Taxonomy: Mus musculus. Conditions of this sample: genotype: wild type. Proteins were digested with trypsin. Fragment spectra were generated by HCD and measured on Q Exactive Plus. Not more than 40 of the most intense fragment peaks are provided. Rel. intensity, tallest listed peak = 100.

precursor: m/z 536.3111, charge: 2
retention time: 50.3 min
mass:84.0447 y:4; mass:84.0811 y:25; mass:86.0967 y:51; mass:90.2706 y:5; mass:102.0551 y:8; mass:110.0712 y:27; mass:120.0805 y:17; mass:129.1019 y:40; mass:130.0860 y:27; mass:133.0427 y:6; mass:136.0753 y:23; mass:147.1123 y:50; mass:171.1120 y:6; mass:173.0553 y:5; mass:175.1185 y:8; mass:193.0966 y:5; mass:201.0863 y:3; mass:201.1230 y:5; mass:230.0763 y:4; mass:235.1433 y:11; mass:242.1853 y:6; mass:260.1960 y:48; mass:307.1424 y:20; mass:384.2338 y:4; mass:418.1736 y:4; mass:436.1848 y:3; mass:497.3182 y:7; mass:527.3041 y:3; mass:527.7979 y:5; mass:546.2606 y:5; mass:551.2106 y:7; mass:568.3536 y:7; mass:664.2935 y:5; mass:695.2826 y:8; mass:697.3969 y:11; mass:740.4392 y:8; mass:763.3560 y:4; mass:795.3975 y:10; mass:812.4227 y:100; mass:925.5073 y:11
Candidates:
* RVQLAEDLK, 0.99
Mods: none
Chemical formula: C46H82N14O15
Explained intensity: 70%
Cleavages seen: 6 of 8
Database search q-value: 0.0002
Measured neutral mass: 1070.608 Da
Order taken from the database: R1-Q3
Peaks accounted for: [(812.4227, "b7"), (86.0967, "Imm-L/I"), (147.1123, "y1"), (260.1960, "y2"), (129.1019, "y1-H2O"), (130.0860, "y1-NH3"), (84.0811, "Imm-K-NH3"), (925.5073, "b8"), (697.3969, "b6"), (795.3975, "b7-NH3"), (102.0551, "Imm-E"), (497.3182, "b4"), (568.3536, "b5"), (242.1853, "y2-H2O"), (527.7979, "p-NH3++"), (84.0447, "Imm-E-H2O"), (384.2338, "b3"), (527.3041, "p-H2O++"), (201.0863, "int(AE)")]